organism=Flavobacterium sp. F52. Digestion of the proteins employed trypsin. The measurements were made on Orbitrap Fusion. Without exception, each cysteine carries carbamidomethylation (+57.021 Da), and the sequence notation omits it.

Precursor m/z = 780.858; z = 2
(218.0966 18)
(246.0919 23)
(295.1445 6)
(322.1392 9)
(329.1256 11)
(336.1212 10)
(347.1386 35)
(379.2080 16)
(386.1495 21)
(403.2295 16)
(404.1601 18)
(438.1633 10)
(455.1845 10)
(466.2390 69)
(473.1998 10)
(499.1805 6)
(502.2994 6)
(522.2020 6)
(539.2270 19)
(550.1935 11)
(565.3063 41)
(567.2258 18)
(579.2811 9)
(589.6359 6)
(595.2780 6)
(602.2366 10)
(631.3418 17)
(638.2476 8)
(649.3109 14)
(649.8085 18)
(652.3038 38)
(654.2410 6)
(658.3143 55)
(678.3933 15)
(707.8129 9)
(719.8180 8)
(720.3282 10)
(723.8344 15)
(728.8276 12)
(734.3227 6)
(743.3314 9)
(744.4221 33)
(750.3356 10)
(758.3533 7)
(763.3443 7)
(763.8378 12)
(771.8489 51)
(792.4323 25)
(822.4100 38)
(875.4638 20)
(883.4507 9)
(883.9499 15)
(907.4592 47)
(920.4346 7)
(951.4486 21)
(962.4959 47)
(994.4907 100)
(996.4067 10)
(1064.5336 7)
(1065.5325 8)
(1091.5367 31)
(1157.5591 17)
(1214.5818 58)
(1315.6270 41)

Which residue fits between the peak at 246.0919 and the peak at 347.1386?
Spacing 101.0467 -> threonine (T), residue mass 101.0477.

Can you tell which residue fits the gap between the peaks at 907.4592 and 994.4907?
The spacing comes out at 87.0315. That corresponds to serine (S), residue mass 87.0320.

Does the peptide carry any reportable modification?
No, none.

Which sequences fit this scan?
NMTGYSDNLVSGFR (99%)

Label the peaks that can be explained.
218.0966 a2; 246.0919 b2; 322.1392 TGY internal; 329.1256 b3-H2O; 347.1386 b3; 379.2080 y3; 386.1495 b4-H2O; 404.1601 b4; 466.2390 y4; 539.2270 a5; 550.1935 b5-NH3; 565.3063 y5; 567.2258 b5; 579.2811 y10²⁺; 649.3109 y12-H2O²⁺; 649.8085 y12-NH3²⁺; 658.3143 y12²⁺; 678.3933 y6; 723.8344 y13²⁺; 771.8489 precursor-H2O²⁺; 792.4323 y7; 907.4592 y8; 994.4907 y9; 996.4067 b9; 1157.5591 y10; 1214.5818 y11; 1315.6270 y12